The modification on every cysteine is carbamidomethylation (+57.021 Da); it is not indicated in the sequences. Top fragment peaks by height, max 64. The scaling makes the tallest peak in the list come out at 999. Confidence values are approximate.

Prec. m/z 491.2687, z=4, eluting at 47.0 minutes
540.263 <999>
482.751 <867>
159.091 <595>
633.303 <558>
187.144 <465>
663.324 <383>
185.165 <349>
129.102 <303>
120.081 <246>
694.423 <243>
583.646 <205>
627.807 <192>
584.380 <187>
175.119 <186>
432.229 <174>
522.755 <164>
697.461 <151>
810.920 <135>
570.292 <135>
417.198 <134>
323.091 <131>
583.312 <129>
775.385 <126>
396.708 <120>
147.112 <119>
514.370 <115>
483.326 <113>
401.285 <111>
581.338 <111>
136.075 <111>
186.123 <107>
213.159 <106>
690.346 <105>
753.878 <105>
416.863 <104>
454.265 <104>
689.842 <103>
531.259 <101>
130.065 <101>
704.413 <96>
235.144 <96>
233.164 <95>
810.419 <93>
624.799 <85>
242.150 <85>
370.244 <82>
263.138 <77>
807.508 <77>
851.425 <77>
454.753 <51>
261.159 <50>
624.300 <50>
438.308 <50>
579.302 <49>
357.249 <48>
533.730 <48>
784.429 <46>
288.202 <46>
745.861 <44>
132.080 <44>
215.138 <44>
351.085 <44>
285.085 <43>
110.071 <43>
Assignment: TIKLQIWDTAGQERFR, 99%
Theoretical neutral mass: 1961.0483 Da
Error: -1.3 ppm
Explained intensity: 59%
Backbone bonds with an ion: 10 of 15
Neutral mass: 1961.046 Da
Peak identities: y(1)+ (175.119); y(6)++ (396.708); y(7)++ (432.229); y(8)++ (482.751); y(9)++ (540.263); y(10)++ (633.303); y(11)++ (689.842); y(12)++ (753.878); y(13)++ (810.419); y(14)+++ (583.312); b(2)+ (215.138); b(5)+ (584.380); b(6)+ (697.461); y(6)-NH3+ (775.385); y(9)-H2O++ (531.259); y(10)-H2O++ (624.300); y(10)-NH3++ (624.799); b(4)-H2O+ (438.308); a(2)+ (187.144); int. LQ (242.150); int. KLQ (370.244); int. IKLQ (483.326); imm. F (120.081); imm. W (159.091); y(14)+++ iso1 (583.646); y(11)++ iso1 (690.346); y(13)++ iso1 (810.920)

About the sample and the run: The sample originates from Homo sapiens. The protease here was trypsin. Fragmentation used: HCD.